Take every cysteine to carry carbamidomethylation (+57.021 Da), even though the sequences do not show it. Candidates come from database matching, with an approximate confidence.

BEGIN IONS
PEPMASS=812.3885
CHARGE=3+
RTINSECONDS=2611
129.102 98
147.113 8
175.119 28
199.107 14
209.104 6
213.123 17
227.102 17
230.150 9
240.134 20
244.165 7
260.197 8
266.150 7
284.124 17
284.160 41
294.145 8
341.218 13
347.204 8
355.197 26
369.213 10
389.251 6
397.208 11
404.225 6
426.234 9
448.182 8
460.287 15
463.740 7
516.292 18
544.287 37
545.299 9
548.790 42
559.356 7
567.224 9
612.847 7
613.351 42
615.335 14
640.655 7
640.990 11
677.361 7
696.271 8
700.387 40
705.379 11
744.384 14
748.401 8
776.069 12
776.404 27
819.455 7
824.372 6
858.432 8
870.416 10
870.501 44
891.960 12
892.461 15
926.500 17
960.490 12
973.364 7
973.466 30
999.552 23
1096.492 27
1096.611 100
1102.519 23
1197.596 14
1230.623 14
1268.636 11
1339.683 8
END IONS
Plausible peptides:
1. QCIIHAEN[+0.9840]DEKPEGLSPNLNR - 55%
2. Q[+0.9840]CIIHAENDEKPEGLSPNLNR - 20%
3. QCIIHAENDEKPEGLSPNLNR via the M+1 peak - 15%
Source protein: Alpha-fetoprotein (AFP, P02771)
Precursor neutral mass: 2434.144 Da
Identified fragments (top candidate): 870.501 (y8), 613.351 (y5), 548.790 (y10^2), 700.387 (y6), 175.119 (y1), 516.292 (y4), 612.847 (y11^2), 677.361 (y12^2)

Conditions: Material from Homo sapiens was analysed. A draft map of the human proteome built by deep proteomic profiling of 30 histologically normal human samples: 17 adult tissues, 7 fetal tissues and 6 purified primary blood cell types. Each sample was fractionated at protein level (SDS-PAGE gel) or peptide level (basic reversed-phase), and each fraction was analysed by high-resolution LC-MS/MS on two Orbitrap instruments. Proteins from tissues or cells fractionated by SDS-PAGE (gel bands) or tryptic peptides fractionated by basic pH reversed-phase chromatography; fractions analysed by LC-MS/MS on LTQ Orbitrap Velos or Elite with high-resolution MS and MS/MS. Conditions of this sample: clinical group: histologically normal; time: fetal; material: gut; extract: basic reversed-phase peptide fractionation; method: basic reversed-phase fractionation, LTQ Orbitrap Elite; fraction: 15. The fragmentation method was HCD.